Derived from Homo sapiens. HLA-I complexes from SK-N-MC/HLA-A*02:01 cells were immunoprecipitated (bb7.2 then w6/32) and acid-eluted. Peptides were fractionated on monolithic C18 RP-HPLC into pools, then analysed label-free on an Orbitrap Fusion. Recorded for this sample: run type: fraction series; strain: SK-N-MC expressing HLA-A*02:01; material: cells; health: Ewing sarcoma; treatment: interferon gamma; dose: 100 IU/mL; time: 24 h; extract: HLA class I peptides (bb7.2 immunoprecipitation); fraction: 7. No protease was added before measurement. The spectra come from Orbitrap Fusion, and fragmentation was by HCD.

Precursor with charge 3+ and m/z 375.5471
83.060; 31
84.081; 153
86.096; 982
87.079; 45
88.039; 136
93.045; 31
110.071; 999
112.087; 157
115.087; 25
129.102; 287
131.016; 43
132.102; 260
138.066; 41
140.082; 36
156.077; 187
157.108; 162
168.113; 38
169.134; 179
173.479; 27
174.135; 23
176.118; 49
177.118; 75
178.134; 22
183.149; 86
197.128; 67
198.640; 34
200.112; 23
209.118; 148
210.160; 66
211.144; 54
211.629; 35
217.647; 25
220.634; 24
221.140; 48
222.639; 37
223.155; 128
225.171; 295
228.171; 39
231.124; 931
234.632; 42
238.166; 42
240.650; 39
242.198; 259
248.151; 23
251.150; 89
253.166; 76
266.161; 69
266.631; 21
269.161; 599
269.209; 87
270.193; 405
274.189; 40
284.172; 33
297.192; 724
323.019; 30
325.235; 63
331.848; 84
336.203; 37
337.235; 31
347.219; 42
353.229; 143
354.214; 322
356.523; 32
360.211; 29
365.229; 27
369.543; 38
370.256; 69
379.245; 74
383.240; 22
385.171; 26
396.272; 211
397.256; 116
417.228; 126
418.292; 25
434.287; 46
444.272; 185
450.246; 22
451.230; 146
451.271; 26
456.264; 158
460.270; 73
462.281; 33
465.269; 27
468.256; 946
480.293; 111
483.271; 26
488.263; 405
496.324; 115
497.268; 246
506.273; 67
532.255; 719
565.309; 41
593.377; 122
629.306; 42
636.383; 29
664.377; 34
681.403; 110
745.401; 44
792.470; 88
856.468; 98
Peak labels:
- 132.102: y1+
- 269.161: y2+
- 397.256: y3+
- 496.324: y4+
- 593.377: y5+
- 297.192: y5++
- 270.193: b2+
- 417.228: b3+
- 209.118: b3++
- 532.255: b4+
- 266.631: b4++
- 629.306: b5+
- 856.468: b7+
- 497.268: b8++
- 251.150: y2-H2O+
- 379.245: y3-H2O+
- 253.166: b2-NH3+
- 353.229: b3-CH4SO+
- 200.112: b3-H2O++
- 468.256: b4-CH4SO+
- 565.309: b5-CH4SO+
- 664.377: b6-CH4SO+
- 792.470: b7-CH4SO+
- 488.263: b8-H2O++
- 242.198: a2+
- 354.214: parent-CH4SO+++
- 369.543: parent-H2O+++
- 169.134: int. PV-CO
- 197.128: int. PV
- 228.171: int. VK
- 238.166: int. KH-CO
- 266.161: int. KH
- 365.229: int. VKH
- 462.281: int. PVKH
- 84.081: imm K-NH3
- 86.096: imm L/I
- 88.039: imm D
- 110.071: imm H
- 112.087: imm R-NH3
Peptide matches:
* RLM(+15.99)DPVKHI	99%
Elemental formula: C49H85N15O13S | Calculated monoisotopic mass: 1123.6172 Da | Error: +2.0 ppm | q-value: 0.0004 | Observed mass: 1123.619 Da | Order not fixed by the main ion series: R1-L2